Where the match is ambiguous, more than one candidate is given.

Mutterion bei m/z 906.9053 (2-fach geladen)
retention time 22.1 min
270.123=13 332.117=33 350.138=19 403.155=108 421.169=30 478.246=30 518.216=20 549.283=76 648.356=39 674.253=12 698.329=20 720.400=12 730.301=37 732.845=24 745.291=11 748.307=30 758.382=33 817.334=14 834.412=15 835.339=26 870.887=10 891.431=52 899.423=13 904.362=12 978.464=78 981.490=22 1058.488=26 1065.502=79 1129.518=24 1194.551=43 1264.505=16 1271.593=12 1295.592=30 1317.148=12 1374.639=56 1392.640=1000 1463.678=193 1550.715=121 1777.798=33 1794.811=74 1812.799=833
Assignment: DFSAPTESSGDAVAETTK [high, 99%]
Mods: none
Elemental formula: C75H117N19O33
Calculated monoisotopic mass: 1811.8061 Da
Precursor error: -5.6 ppm
Share of listed intensity explained: 89%
Bonds covered: 12 of 17
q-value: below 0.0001
Protein's organism: Periconia digitata
Peak assignments: 332.117: b3-H2O, 350.138: b3, 403.155: b4-H2O, 421.169: b4, 478.246: y4, 518.216: b5, 549.283: y5, 648.356: y6, 730.301: b7-H2O, 748.307: b7, 817.334: b8-H2O, 834.412: y8, 835.339: b8, 891.431: y9, 904.362: b9-H2O, 978.464: y10, 1065.502: y11, 1194.551: y12, 1264.505: b13, 1295.592: y13, 1374.639: y14-H2O, 1392.640: y14, 1463.678: y15, 1550.715: y16, 1812.799: precursor

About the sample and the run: Sample origin: Periconia digitata. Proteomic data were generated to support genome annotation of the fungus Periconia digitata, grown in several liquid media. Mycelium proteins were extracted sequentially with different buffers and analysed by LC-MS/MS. Sample details: strain: Y3 (CNCM I-4278); material: mycelium. Proteins were digested with trypsin. The spectra were recorded on timsTOF Pro.